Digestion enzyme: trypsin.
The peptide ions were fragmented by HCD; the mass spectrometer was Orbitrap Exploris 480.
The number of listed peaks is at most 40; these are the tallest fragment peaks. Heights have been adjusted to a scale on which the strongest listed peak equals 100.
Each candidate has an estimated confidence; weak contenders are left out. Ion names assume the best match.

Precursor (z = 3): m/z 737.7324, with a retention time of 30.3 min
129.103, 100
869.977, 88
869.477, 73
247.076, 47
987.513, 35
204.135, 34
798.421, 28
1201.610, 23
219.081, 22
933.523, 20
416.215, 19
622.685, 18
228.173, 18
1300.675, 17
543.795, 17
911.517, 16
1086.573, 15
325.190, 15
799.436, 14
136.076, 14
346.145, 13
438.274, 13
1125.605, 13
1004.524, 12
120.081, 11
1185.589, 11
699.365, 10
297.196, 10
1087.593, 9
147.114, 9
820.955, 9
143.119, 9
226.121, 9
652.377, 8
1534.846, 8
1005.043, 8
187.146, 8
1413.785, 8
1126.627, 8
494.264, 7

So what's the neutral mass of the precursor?
2210.175 Da = 3 × (m/z − 1.00728).

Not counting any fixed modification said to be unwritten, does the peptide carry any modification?
Nope.

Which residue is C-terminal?
The residue is lysine (K).

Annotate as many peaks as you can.
y1 147.114, y2 204.135, y4 416.215, y7 799.436, y9 987.513, y9^2+ 494.264, y10 1086.573, y10^2+ 543.795, y11 1201.610, y12 1300.675, y16^2+ 820.955, y17^2+ 869.477, y18^2+ 933.523, y18^3+ 622.685, b2 247.076, b3 346.145, b7 699.365, b8 798.421, b9 911.517, b11 1125.605, b19^2+ 1004.524, y1-H2O 129.103, a2 219.081, internal-PGA 226.121, internal-VK 228.173, internal-PGAV 325.190, internal-PGAVI 438.274, y17^2+ isotope 869.977

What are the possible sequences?
DMVKPGAVIVDVGMNRLPDGK (very high)